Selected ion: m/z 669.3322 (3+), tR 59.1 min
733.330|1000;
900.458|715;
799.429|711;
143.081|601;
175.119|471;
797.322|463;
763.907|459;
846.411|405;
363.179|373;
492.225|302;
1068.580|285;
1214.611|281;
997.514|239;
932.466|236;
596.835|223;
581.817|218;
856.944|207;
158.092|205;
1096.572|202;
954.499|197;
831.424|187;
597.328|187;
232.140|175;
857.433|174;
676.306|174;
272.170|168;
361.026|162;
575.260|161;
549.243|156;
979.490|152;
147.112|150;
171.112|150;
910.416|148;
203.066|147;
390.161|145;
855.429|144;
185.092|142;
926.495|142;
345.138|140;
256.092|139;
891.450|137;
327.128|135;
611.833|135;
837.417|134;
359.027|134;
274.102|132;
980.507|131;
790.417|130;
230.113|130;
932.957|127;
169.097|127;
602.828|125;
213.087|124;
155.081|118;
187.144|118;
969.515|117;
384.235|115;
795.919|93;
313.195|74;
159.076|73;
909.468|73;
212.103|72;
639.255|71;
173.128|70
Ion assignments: b2 143.08, y1-NH3 158.09, y1 175.12, b3-H2O 212.10, b3 230.11, y2 232.14, int ASD-H2O 256.09, int ASD 274.10, int GVR 313.20, b4-H2O 327.13, b4 345.14, y3 363.18, int AGVR 384.24, y7-H2O++ 390.16, y4 492.23, y5-CH4SO 575.26, y5 639.26, y6-CH4SO 676.31, y7-CH4SO 733.33, y15-CH4SO++ 763.91, y15++ 795.92, y7 797.32, y16-CH4SO++ 799.43, y16++ 831.42, y8-CH4SO 846.41, y18-CH4SO++ 900.46, y8 910.42, y18++ 932.47, a11 969.52, b11-H2O 979.49, b11 997.51, a12 1068.58, b12 1096.57, y12-CH4SO 1214.61
Sequence: AASDAGVRPATVLGTM[Oxidation]EMGR (99%)
Mods: oxidation on M16 | Elemental formula: C81H140N26O29S2 | Calculated monoisotopic mass: 2004.9721 Da | Mass error: +1.3 ppm | Share of listed intensity explained: 68% | Cleavages seen: 12 of 19 | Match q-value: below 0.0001 | Neutral mass: 2004.975 Da | Stretches of unproven order: G6-T11, G14-T15

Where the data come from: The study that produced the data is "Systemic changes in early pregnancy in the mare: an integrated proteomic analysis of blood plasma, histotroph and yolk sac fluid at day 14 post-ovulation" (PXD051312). The biological material was derived from Equus caballus. Cleavage enzyme: trypsin. Peptide fragmentation: HCD.